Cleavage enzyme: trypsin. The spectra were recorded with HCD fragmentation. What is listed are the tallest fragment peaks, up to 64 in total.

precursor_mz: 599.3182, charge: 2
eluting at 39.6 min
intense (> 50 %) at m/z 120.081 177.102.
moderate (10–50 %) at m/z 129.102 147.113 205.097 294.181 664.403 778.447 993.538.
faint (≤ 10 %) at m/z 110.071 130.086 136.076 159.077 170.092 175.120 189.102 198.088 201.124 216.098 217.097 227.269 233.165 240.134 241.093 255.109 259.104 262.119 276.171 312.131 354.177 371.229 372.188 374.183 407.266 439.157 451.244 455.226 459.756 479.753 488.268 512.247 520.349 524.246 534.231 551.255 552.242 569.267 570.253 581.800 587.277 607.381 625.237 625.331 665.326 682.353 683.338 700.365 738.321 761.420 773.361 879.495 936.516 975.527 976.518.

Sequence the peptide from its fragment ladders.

The precursor ion at m/z 599.3182 carries charge 2+, so its neutral mass is 1196.622 Da.

Stepping through the y ions from the C-terminus, beginning from water plus a proton (19.018):
y1 147.113: +128.095 = K
y2 294.181: +147.068 = F
y3 407.266: +113.085 = L/I
y4 520.349: +113.083 = L/I
y5 607.381: +87.032 = S
y6 664.403: +57.022 = G
y7 778.447: +114.044 = N
y8 879.495: +101.048 = T
y9 936.516: +57.021 = G
y10 993.538: +57.022 = G
End of the y ladder to MH+: 204.09 = a gap, perhaps F + G

b ladder, read from the N-terminal end, beginning with a proton (1.007):
b2 205.097: +204.090 = a gap, perhaps F + G
b3 262.119: +57.022 = G
b? 534.231: +272.112 = a gap, left open

Together the steps give (204.090 Da)GGTNGSLLFK, with each open stretch written as its mass. L is written for L/I.

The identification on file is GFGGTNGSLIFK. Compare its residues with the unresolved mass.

GF accounts for the 204.090 gap (calc. 204.090).
Its calculated mass is 1196.619 Da, and the precursor gives 1196.622.

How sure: 0.99
Labelled peaks: y1 (147.113), y2 (294.181), y3 (407.266), y4 (520.349), y5 (607.381), y6 (664.403), y7 (778.447), y8 (879.495), y9 (936.516), y10 (993.538), b2 (205.097), b3 (262.119), b6 (534.231), y1-H2O (129.102), y1-NH3 (130.086), y2-H2O (276.171), y7-NH3 (761.420), y9-H2O++ (459.756), y10-H2O (975.527), y10-NH3 (976.518), y10-H2O++ (488.268), b9-H2O (773.361), a2 (177.102), GT internal (159.077), TN-H2O internal (198.088), SL internal (201.124), TN internal (216.098), NGS-H2O internal (241.093), NGS internal (259.104), GSLI internal (371.229), NGSL internal (372.188), F immonium (120.081)